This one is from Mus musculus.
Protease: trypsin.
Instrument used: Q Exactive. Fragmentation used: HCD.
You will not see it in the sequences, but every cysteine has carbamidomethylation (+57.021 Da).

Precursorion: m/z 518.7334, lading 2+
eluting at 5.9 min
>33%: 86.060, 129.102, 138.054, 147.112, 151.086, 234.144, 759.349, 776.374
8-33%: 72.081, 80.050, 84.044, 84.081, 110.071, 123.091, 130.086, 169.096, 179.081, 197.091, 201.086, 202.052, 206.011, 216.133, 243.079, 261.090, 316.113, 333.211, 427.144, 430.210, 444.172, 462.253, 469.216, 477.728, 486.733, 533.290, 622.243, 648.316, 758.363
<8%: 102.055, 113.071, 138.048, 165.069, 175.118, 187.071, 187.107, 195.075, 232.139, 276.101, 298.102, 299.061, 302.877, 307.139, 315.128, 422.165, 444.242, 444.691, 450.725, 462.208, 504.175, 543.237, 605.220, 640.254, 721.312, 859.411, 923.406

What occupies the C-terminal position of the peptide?
That is lysine (K).

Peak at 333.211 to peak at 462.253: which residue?
The residue matching the gap of 129.042 is glutamate (E), residue mass 129.043.

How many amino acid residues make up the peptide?
Peptide length = 9 residues.

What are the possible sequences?
* [+42.0106]-AM[+15.9949]QDAEVSK (fairly high)

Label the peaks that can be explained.
147.112: y1; 234.144: y2; 333.211: y3; 462.253: y4; 533.290: y5; 648.316: y6; 776.374: y7; 923.406: y8; 462.208: y8++; 261.090: b2; 504.175: b4; 129.102: y1-H2O; 130.086: y1-NH3; 216.133: y2-H2O; 444.242: y4-H2O; 758.363: y7-H2O; 759.349: y7-NH3; 859.411: y8-CH4SO; 430.210: y8-CH4SO++; 197.091: b2-CH4SO; 243.079: b2-H2O; 640.254: b6-CH4SO; 86.060: a1; 486.733: parent-CH4SO++; 169.096: int(VS-H2O); 187.071: int(DA); 187.107: int(VS); 201.086: int(AE); 276.101: int(M[+15.9949]Q); 298.102: int(DAE-H2O); 315.128: int(QDA); 316.113: int(DAE); 444.172: int(QDAE); 72.081: imm V; 84.044: imm E-H2O; 84.081: imm K-NH3; 102.055: imm E

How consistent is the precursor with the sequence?
The calculated m/z is 518.7344, so the error is -2.0 ppm.

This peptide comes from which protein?
Stress-70 protein, mitochondrial (Hspa9, P38647), residues 369 to 377.

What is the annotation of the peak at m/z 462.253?
The m/z 462.253 peak is y4, meaning the last 4 residues (EVSK), charge 1+.